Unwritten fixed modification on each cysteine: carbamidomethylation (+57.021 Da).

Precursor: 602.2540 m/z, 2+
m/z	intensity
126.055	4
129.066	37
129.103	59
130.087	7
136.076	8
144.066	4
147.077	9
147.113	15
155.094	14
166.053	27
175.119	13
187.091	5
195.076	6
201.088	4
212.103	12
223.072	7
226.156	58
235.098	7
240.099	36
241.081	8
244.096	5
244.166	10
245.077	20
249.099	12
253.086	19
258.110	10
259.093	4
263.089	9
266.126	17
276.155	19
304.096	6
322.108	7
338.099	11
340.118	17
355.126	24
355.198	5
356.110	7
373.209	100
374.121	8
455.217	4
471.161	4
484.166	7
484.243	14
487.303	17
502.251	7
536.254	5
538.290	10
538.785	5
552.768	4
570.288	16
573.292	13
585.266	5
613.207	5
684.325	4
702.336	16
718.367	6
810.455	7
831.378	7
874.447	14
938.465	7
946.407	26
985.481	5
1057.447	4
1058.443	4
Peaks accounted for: 276.155: y2 | 373.209: y3 | 502.251: y4 | 573.292: y5 | 702.336: y6 | 831.378: y7 | 946.407: y8 | 258.110: b2 | 355.198: y3-H2O | 484.243: y4-H2O | 684.325: y6-H2O | 1057.447: y9-NH3 | 240.099: b2-H2O | 241.081: b2-NH3 | 355.126: b3-H2O | 356.110: b3-NH3 | 484.166: b4-H2O | 613.207: b5-H2O | 374.121: int(DEE) | 1058.443: y9-NH3 M+1
Sequence: EQDEEAEPKE
Probability correct: 99%
Mods: none
Elemental formula: C48H74N12O24
Calculated monoisotopic mass: 1202.4939 Da
Precursor error: -0.4 ppm
Explained intensity: 37%
Bond coverage: 7 of 9
From protein: Rab proteins geranylgeranyltransferase component A (101740100, A0A8R1WKF3)
Residues: 514-523
Taxon: Bombyx mori
Neutral mass: 1202.493 Da
Order taken from the database: E1-Q2, K9-E10

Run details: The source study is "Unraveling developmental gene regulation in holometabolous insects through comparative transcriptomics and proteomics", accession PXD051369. Sampled organism(s): Bombyx mori. Sample details: material: whole animal; time: pupa, day 3 post-pupation; stage: pupa. Digestion protease: trypsin. Fragmentation: HCD; instrument: Orbitrap Exploris 480.